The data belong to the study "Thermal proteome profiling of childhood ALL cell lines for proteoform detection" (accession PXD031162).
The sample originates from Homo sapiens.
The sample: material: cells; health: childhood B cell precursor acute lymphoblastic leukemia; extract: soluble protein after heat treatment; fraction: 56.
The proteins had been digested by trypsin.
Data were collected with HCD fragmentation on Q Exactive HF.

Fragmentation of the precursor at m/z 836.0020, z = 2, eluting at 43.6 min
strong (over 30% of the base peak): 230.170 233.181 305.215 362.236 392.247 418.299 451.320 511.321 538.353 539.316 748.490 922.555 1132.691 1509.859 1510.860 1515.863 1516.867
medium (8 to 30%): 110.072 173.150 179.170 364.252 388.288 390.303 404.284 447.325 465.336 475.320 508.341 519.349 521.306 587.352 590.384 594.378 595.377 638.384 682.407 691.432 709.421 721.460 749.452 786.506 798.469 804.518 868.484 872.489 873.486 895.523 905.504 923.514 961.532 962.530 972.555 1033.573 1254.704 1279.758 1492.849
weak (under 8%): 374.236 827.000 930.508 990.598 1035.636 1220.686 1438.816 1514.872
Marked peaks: 451.320 is y1 +K(tmtpro), 538.353 is y2 +S, 748.490 is y4 +PI, 922.555 is y6 +SS, 1035.636 is y7 +L, 1132.691 is y8 +P, 1279.758 is y9 +F, 392.247 is b1 +(tmtpro)-S, 539.316 is b2 +F, 749.452 is b4 +PL, 923.514 is b6 +SS, 1220.686 is b9 +PIS, 521.306 is b2-H2O, 905.504 is b6-H2O, 364.252 is a1, 511.321 is a2, 721.460 is a4, 895.523 is a6, 827.000 is parent-H2O^2, 305.215 is tag ion
Top hit: (tmtpro)-SFPLSSPISK(tmtpro) [0.99]
Chemical formula: C65[13C]14H129N13[15N]4O21
Mass error: -0.3 ppm
Protein: Midasin (MDN1, Q9NU22)
Protein positions: 3763-3772
Taxon: Homo sapiens
Measured neutral mass: 1669.989 Da
Probably co-isolated: (tmtpro)-ITATIWSSGK(tmtpro), 2+, precursor 836.50. Ions: 508.341 is y2, 519.349 is b2, 590.384 is b3, 595.377 is y3, 682.407 is y4, 691.432 is b4, 804.518 is b5, 868.484 is y5, 990.598 is b6, 1254.704 is y9